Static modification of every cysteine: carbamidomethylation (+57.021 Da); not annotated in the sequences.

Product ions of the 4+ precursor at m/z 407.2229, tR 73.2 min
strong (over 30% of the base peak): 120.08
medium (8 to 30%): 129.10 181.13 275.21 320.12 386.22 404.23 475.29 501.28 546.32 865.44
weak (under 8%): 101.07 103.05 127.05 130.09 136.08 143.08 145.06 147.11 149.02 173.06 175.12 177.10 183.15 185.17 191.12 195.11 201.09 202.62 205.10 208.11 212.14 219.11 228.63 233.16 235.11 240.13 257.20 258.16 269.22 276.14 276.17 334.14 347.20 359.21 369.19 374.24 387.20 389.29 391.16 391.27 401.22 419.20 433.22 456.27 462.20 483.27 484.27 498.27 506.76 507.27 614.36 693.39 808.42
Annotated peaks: y(1) +K at 147.11 | y(2) +K at 275.21 | y(4) +AE at 475.29 | y(5) +A at 546.32 | y(6) +F at 693.39 | y(6)++ at 347.20 | y(7) +D at 808.42 | y(8) +G at 865.44 | y(8)++ at 433.22 | y(9)++ +F at 506.76 | b(2) +KF at 276.17 | b(3) +Q at 404.23 | b(3)++ at 202.62 | b(4) +P at 501.28 | b(5) +L at 614.36 | y(1)-H2O at 129.10 | y(1)-NH3 at 130.09 | y(2)-H2O at 257.20 | b(3)-H2O at 386.22 | b(3)-NH3 at 387.20 | b(4)-H2O at 483.27 | b(7)-NH3++ at 401.22 | int. AA at 143.08 | int. GD-CO at 145.06 | int. GD at 173.06 | int. FG-CO at 177.10 | int. FA-CO at 191.12 | int. AE at 201.09 | int. FG at 205.10 | int. FA at 219.11 | int. FGD at 320.12 | int. DFA at 334.14 | int. GDFA at 391.16 | int. FAAE at 419.20 | Q immonium at 101.07 | F immonium at 120.08
Plausible peptides: {"KFQPLFGDFAAEKK": 0.99}
Modified residues: none
Calculated mass: 1624.8613 Da
Precursor mass error: +0.7 ppm

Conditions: The analysed material came from Homo sapiens. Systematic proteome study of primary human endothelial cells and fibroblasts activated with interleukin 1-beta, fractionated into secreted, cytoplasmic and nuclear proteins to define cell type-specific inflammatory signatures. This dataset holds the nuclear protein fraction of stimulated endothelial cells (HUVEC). The sample: strain: HUVEC (primary human umbilical vein endothelial cells); material: endothelial cells; treatment: interleukin 1-beta; extract: nuclear protein fraction; method: label-free DDA, Q Exactive. The proteins underwent trypsin digestion. The data were collected using HCD fragmentation.